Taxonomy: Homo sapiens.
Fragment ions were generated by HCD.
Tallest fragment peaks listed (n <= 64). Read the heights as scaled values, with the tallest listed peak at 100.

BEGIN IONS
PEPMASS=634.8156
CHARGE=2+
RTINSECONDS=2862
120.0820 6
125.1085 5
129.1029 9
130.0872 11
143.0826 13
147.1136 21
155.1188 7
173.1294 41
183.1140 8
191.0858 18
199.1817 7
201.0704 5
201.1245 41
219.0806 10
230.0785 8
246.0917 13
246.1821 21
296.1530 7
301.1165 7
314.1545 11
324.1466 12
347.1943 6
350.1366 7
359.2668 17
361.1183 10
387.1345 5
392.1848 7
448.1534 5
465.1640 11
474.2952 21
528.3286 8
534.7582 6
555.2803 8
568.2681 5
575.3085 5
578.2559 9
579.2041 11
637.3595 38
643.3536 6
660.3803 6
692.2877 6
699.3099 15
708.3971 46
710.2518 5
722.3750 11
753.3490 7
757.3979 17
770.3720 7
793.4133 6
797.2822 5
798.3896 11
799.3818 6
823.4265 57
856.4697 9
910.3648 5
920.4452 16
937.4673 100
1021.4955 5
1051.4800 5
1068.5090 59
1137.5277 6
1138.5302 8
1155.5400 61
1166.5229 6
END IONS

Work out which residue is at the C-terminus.
K, that is, lysine.

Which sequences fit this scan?
LSMNDAYDIVK - 99%

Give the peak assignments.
[(129.1029, "y1-H2O+"), (130.0872, "y1-NH3+"), (147.1136, "y1+"), (173.1294, "a2+"), (183.1140, "b2-H2O+"), (191.0858, "internal SM-CO"), (201.0704, "internal SM-H2O"), (201.1245, "b2+"), (219.0806, "internal SM"), (230.0785, "internal ND"), (246.0917, "internal MN"), (246.1821, "y2+"), (301.1165, "internal NDA"), (314.1545, "b3-H2O+"), (350.1366, "internal DAY"), (359.2668, "y3+"), (361.1183, "internal MND"), (392.1848, "internal YDI"), (448.1534, "internal SMND"), (465.1640, "internal DAYD"), (474.2952, "y4+"), (534.7582, "y9++"), (637.3595, "y5+"), (708.3971, "y6+"), (823.4265, "y7+"), (910.3648, "b8+"), (920.4452, "y8-NH3+"), (937.4673, "y8+"), (1051.4800, "y9-NH3+"), (1068.5090, "y9+"), (1137.5277, "y10-H2O+"), (1155.5400, "y10+")]

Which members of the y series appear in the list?
y1, y2, y3, y4, y5, y6, y7, y8, y9 and y10.

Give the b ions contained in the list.
b2 and b8.